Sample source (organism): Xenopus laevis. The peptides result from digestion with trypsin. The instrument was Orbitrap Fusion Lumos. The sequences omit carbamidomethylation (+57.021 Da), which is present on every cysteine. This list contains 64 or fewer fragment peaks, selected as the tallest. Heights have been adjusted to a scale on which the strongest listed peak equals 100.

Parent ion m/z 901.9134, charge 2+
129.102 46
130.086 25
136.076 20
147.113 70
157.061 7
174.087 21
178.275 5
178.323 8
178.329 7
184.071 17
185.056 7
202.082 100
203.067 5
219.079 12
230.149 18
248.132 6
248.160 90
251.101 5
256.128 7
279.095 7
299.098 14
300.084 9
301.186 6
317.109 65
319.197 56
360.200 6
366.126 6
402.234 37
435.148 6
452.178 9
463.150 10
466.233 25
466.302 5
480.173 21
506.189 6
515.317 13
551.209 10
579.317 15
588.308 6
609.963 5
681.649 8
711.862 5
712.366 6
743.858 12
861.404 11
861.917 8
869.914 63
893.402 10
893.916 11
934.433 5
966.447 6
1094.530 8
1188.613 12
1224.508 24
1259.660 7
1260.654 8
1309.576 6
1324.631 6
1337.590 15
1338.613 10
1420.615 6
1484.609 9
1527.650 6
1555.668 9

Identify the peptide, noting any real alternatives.
  NSDYASATREEIM[Oxidation]ATK	near certain

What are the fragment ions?
b2: 202.082
y2: 248.160
y1: 147.113
b3: 317.109
parent-CH4SO++: 869.914
y3: 319.197
y1-H2O: 129.102
y4-CH4SO: 402.234
y1-NH3: 130.086
y4: 466.233
b11: 1224.508
a2: 174.087
b4: 480.173
Imm-Y: 136.076
y2-H2O: 230.149
b2-H2O: 184.071
y5: 579.317
b12: 1337.590
b3-H2O: 299.098
y5-CH4SO: 515.317
M[Oxidation]A internal: 219.079
y13++: 743.858
y11-CH4SO: 1188.613
b5: 551.209
parent-NH3++: 893.402
b4-NH3: 463.150
b14: 1555.668
a4: 452.178
b3-NH3: 300.084
y12-CH4SO M+1: 1260.654
b2-NH3: 185.056
y12-CH4SO: 1259.660
DY internal: 279.095
SDY internal: 366.126
y13-CH4SO++ M+1: 712.366
y3-H2O: 301.186
SD internal: 203.067
y13-CH4SO++: 711.862
DY-CO internal: 251.101

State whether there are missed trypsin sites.
The number of missed sites is 1: after R9.

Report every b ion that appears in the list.
b2, b3, b4, b5, b11, b12 and b14.

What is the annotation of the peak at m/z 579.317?
Ion: y5. m/z: 579.317. Corresponds to the last 5 residues (IMATK), charge 1+.